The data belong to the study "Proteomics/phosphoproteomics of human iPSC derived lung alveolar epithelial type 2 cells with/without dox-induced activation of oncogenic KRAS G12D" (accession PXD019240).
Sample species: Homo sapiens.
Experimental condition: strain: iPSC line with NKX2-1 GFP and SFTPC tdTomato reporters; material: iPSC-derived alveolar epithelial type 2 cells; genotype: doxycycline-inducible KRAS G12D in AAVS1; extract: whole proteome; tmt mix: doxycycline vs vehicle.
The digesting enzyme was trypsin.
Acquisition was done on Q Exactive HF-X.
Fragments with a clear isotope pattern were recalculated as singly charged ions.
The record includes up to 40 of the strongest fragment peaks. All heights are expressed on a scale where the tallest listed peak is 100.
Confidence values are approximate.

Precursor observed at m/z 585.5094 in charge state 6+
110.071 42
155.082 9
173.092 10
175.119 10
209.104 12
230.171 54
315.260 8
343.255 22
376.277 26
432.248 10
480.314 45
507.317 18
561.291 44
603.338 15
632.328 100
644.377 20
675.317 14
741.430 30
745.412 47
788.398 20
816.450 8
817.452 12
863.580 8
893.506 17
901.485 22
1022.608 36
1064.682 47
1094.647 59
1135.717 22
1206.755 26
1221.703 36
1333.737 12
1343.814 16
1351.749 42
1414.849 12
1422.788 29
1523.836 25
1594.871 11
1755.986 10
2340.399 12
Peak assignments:
  175.119 y1 +R
  1064.682 y7
  1135.717 y8 +A
  1206.755 y9 +A
  1343.814 y10 +H
  1414.849 y11 +A
  343.255 b1 +[TMT6plex]-I
  480.314 b2 +H
  893.506 b6
  315.260 a1
  110.071 immonium H
  230.171 tag ion
Peptide candidates: {"[TMT6plex]-IHIGENPYK[TMT6plex]NADGLIAHAAPK[TMT6plex]PPQLR": 0.90}
Modified residues: a TMT 6/10/11-plex tag on the N-terminus, a TMT 6/10/11-plex tag on K9 and a TMT 6/10/11-plex tag on K21
Calculated monoisotopic mass: 3507.0083 Da
Precursor error: +1.3 ppm
Bond coverage: 9 of 25
Protein match: Zinc finger protein 629 (ZNF629, Q9UEG4)
Measured neutral mass: 3507.013 Da